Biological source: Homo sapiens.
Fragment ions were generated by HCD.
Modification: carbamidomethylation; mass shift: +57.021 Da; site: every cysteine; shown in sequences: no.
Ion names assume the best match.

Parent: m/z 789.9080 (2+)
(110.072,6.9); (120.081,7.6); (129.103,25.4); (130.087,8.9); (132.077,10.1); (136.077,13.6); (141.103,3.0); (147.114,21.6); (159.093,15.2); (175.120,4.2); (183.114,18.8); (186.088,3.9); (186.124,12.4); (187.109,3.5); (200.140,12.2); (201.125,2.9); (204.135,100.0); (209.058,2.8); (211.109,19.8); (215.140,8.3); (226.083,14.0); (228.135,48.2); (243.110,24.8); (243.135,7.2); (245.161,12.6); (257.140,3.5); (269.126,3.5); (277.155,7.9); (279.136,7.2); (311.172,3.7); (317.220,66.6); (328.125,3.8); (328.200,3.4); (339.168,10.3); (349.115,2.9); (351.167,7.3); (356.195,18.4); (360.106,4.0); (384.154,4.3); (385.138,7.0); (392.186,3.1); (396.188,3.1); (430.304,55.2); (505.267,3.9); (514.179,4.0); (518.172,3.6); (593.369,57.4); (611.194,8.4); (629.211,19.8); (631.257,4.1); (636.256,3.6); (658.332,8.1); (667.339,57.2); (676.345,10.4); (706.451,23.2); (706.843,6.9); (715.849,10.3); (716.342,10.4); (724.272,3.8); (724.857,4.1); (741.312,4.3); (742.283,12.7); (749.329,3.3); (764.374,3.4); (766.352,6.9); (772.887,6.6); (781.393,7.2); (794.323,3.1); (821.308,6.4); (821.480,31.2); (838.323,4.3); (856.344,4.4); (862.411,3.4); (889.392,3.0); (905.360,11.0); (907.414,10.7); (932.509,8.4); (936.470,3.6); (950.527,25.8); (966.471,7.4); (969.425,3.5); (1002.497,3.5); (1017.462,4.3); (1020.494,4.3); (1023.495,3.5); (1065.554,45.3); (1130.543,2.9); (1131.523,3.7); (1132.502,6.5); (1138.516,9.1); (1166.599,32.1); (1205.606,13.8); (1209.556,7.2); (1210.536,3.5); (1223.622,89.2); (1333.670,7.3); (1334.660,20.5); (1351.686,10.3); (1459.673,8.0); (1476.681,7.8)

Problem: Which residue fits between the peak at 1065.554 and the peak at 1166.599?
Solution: The observed gap, 101.045, agrees with the residue mass of threonine (T), 101.048.

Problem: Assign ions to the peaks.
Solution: y1 +K (147.11), y2 +G (204.14), y3 +L (317.22), y4 +L (430.30), y5 +Y (593.37), y6 +I (706.45), y7 +D (821.48), y8 +E (950.53), y9 +D (1065.55), y10 +T (1166.60), y11 +G (1223.62), y12 +Q (1351.69), y12++ (676.35), b2 +LN (228.14), b3 +Q (356.20), y1-H2O (129.10), y1-NH3 (130.09), y2-H2O (186.12), y2-NH3 (187.11), y8-H2O (932.51), y11-H2O (1205.61), y12-H2O (1333.67), y12-NH3 (1334.66), y12-H2O++ (667.34), y13-NH3++ (724.86), b2-NH3 (211.11), b3-NH3 (339.17), b4-NH3 (396.19), b7-NH3 (741.31), b8-NH3 (856.34), b9-NH3 (969.43), a2 (200.14), a3 (328.20), precursor-NH3++ (781.39), int(QG) (186.09), int(NQ) (243.11), int(IY) (277.16), int(DED) (360.11), int(DIY) (392.19), int(DIYL) (505.27), imm(Y) (136.08)

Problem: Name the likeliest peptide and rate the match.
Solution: LNQGTDEDIYLLGK
ID confidence: 99%

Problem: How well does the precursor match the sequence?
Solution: From the calculated m/z, 789.9041, an error of +4.9 ppm follows.

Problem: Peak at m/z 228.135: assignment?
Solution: For m/z 228.135, the assignment is b2: the first 2 residues (LN), charge 1+.

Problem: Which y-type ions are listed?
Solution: y1, y2, y3, y4, y5, y6, y7, y8, y9, y10, y11 and y12.